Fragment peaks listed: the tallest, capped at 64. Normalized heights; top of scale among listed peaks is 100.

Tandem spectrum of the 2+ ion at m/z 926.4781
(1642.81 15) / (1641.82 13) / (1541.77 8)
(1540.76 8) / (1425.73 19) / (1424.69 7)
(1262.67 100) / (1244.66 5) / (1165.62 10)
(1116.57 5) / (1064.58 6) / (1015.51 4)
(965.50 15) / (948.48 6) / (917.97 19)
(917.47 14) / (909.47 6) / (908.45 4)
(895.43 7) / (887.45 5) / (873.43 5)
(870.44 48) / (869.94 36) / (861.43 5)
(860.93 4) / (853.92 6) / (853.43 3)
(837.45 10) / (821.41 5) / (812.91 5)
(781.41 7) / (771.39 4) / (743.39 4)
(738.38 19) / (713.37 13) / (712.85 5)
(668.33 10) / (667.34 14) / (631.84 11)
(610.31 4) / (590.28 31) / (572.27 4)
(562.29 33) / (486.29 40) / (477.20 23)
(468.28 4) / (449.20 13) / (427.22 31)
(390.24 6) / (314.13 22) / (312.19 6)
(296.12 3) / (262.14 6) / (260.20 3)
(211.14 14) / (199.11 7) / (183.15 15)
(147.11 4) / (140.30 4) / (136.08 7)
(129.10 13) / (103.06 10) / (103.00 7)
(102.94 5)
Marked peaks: 147.11 is y1; 262.14 is y2; 390.24 is y3; 610.31 is y5; 667.34 is y6; 738.38 is y7; 837.45 is y8; 965.50 is y9; 1064.58 is y10; 1165.62 is y11; 1262.67 is y12; 631.84 is y12²⁺; 1425.73 is y13; 713.37 is y13²⁺; 1540.76 is y14; 1641.82 is y15; 821.41 is y15²⁺; 869.94 is y16²⁺; 211.14 is b2; 312.19 is b3; 427.22 is b4; 590.28 is b5; 887.45 is b8; 1015.51 is b9; 853.43 is b16²⁺; 129.10 is y1-H2O; 948.48 is y9-NH3; 1244.66 is y12-H2O; 860.93 is y16-H2O²⁺; 572.27 is b5-H2O; 183.15 is a2; 562.29 is a5; 917.47 is parent-H2O²⁺; 917.97 is parent-NH3²⁺; 199.11 is int. PT; 296.12 is int. PTD-H2O; 314.13 is int. PTD; 477.20 is int. PTDY; 136.08 is immonium Y; 853.92 is b16²⁺ 13C; 861.43 is y16-H2O²⁺ 13C; 870.44 is y16²⁺ 13C; 1541.77 is y14 13C; 1642.81 is y15 13C
Leading candidate: LPTDYPTVQVAGGYKDK [99%]
PTMs: none; Formula: C84H130N20O27; Error: +0.1 ppm; Organism: Bacteroides intestinalis; Observed mass: 1850.942 Da; Order not shown by the fragments: G13-Y14

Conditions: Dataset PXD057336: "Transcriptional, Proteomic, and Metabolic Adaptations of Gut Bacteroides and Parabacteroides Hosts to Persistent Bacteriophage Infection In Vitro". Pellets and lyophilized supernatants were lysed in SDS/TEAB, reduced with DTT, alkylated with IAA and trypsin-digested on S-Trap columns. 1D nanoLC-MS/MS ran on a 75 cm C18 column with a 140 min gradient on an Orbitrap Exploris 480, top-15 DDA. Protease for the digest: trypsin. Which instrument and fragmentation? Orbitrap Exploris 480 and HCD.